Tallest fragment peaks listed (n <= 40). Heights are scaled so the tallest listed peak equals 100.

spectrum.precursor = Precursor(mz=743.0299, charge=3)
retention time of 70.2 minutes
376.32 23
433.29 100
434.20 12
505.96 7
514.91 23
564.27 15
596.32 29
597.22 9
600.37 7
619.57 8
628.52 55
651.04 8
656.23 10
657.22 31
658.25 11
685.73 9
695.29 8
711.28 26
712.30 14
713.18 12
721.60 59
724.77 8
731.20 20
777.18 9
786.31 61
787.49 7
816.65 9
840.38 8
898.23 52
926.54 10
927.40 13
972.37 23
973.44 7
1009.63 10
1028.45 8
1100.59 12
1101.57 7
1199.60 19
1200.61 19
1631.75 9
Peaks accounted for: 376.32 = y1+, 433.29 = y2+, 596.32 = y3+, 711.28 = y4+, 840.38 = y5+, 927.40 = y6+, 1028.45 = y7+, 514.91 = y7++, 564.27 = y8++, 628.52 = y9++, 721.60 = y10++, 657.22 = b5+, 972.37 = b7+, 1100.59 = b8+, 1199.60 = b9+, 600.37 = b9++, 651.04 = b10++, 1631.75 = b13+, 816.65 = b13++, 898.23 = b14++, 926.54 = b15++, 685.73 = b11-H2O++ or b11-NH3++, 777.18 = y11-H2O++ or y11-NH3++, 786.31 = b6+ or y11++, 434.20 = y2+ isotope, 597.22 = y3+ isotope, 658.25 = b5+ isotope, 712.30 = y4+ isotope, 973.44 = b7+ isotope, 1101.57 = b8+ isotope
Best hit: WLEEVEWQVTSEDYGK[TMT6plex] (0.99)
Modifications: a TMT 6/10/11-plex tag on K16
Theoretical neutral mass: 2226.0684 Da
Precursor mass error: -0.2 ppm
Explained intensity: 86%
Backbone bonds with an ion: 11 of 15
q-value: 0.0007
Source protein: Spectrin alpha chain, erythrocytic 1 (Spta1, P08032)
Position in protein: 700-715
Organism: Mus musculus

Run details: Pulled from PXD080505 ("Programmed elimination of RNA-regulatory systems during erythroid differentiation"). Species in the dataset: Homo sapiens and Mus musculus. Experimental condition: material: sorted blood reticulocytes; method: TMT multiplexed, SPS-MS3 with FAIMS; fraction: BPRP fraction 09. The protein sample was treated with trypsin for digestion. MS2 fragmentation method: CID. Low-resolution MS/MS; allow 0.5 m/z on fragment masses.